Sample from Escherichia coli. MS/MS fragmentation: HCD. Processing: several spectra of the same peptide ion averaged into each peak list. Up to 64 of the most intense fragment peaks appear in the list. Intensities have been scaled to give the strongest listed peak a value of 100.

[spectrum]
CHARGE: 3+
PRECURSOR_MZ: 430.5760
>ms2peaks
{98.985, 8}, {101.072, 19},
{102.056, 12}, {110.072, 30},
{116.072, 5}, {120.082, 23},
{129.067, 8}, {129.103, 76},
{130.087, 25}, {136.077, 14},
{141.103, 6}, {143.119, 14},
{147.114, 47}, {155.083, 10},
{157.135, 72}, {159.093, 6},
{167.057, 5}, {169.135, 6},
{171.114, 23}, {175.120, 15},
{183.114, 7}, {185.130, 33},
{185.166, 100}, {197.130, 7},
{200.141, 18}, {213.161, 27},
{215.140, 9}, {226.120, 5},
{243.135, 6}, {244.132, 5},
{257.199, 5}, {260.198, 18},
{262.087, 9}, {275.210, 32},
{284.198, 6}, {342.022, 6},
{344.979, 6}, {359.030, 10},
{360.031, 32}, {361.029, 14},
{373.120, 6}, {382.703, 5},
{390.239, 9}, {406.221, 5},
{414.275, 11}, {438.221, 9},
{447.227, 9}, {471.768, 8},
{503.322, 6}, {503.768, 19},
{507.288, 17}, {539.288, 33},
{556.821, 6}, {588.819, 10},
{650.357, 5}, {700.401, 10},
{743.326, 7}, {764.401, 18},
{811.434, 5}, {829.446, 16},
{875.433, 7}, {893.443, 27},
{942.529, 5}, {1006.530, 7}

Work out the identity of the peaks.
m/z 147.114: y1
m/z 275.210: y2
m/z 390.239: y3
m/z 503.322: y4
m/z 650.357: y5
m/z 764.401: y6
m/z 382.703: y6++
m/z 893.443: y7
m/z 447.227: y7++
m/z 1006.530: y8
m/z 503.768: y8++
m/z 539.288: y9++
m/z 588.819: y10++
m/z 213.161: b2
m/z 284.198: b3
m/z 129.103: y1-H2O
m/z 130.087: y1-NH3
m/z 257.199: y2-H2O
m/z 700.401: y6-CH4SO
m/z 829.446: y7-CH4SO
m/z 875.433: y7-H2O
m/z 438.221: y7-H2O++
m/z 942.529: y8-CH4SO
m/z 471.768: y8-CH4SO++
m/z 507.288: y9-CH4SO++
m/z 556.821: y10-CH4SO++
m/z 185.166: a2
m/z 102.056: immonium E

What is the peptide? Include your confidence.
IVALENM(ox)IDKK
Confidence: 99%

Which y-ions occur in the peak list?
y1, y2, y3, y4, y5, y6, y7, y8, y9 and y10.

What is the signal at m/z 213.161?
You are looking at b2 at m/z 213.161, which corresponds to the first 2 residues (IV), charge 1+.